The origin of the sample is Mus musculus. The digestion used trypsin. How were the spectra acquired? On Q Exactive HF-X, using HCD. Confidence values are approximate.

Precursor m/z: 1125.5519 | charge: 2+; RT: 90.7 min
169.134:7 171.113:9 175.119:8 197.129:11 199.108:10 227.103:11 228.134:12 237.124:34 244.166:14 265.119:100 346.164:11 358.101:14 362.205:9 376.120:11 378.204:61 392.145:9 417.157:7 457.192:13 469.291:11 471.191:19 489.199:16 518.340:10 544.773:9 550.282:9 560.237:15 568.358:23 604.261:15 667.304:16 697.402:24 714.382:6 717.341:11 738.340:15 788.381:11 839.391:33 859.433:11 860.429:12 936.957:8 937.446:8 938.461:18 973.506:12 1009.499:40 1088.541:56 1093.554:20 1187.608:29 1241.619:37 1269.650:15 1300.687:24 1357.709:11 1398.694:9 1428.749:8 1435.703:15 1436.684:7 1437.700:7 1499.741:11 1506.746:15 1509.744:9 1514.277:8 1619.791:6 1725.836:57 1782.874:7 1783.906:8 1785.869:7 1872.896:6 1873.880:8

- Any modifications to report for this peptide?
  No modifications to list.

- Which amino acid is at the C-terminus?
  Lysine (K).

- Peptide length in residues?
  It has 19 residues.

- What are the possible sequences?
  TYLFPETEFIAVTAYQNDK (almost certain, 99%)

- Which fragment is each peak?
  internal-AV = 171.11, internal-PE-CO = 199.11, internal-PE = 227.10, a2+ = 237.12, b2+ = 265.12, b3+ = 378.20, internal-PETE = 457.19, internal-PETEF = 604.26, y5+ = 667.30, y6+ = 738.34, y7+ = 839.39, y16++ = 936.96, y8+ = 938.46, y9+ = 1009.50, b10+ = 1241.62, y11+ = 1269.65, y12+ = 1398.69, y13+ = 1499.74, y15+ = 1725.84, y16+ = 1872.90